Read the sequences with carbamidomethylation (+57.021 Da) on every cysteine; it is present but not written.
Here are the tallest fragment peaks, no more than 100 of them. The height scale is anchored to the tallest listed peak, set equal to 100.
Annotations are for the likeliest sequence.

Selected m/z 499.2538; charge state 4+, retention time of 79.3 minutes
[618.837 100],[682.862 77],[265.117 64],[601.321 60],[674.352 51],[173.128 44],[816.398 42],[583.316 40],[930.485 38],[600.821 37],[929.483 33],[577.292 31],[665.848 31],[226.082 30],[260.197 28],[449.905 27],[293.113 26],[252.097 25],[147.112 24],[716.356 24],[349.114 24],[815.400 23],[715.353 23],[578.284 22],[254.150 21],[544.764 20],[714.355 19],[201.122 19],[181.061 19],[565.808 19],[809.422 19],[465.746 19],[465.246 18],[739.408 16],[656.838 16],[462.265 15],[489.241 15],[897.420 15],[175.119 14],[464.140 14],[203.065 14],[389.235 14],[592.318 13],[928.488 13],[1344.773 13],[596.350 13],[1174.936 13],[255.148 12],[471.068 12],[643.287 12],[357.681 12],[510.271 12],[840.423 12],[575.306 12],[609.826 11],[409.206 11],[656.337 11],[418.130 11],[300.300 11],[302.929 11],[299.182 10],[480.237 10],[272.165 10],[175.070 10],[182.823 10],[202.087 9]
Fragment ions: 147.11 is y1, 226.08 is b2-H2O, 260.20 is y2, 389.24 is y3, 575.31 is y5, 583.32 is y10++, 609.83 is y11-H2O++, 618.84 is y11++, 674.35 is y12-NH3++, 682.86 is y12++, 739.41 is y13++, 809.42 is y7, 840.42 is y15++
Rank 1: ENADSLQASLRPHADELK [99%]
Modifications: none
Chemical formula: C83H136N26O31
Precursor mass error: -0.2 ppm
Bond coverage: 10 of 17
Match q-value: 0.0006
Protein: Apolipoprotein A-IV (APOA4, P06727)
Position in protein: 170-187
Precursor neutral mass: 1992.986 Da
Apparently also in the isolation window: YEASILTHDSSIR [z=3] - 175.12 is y1, 293.11 is b2, 462.27 is y4, 577.29 is y5, 714.36 is y6, 815.40 is y7, 928.49 is y8

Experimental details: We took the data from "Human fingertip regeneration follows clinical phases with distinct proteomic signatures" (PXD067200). The biological material was derived from Homo sapiens. Human fingertip amputations were treated with a silicone finger cap with a reservoir from which wound fluid was collected at regular intervals during regeneration. Wound fluid proteomes were profiled by gel-based LC-MS/MS to characterize four clinically defined regeneration phases (coagulation, hypergranulation, proliferation, epithelialization). Each wound fluid sample was separated on a gel and cut into several regions that were measured separately. Conditions of this sample: material: wound fluid; clinical group: fingertip amputation wound; treatment: silicone finger cap. Protein digestion was performed with trypsin. The mass spectrometer was Q Exactive HF.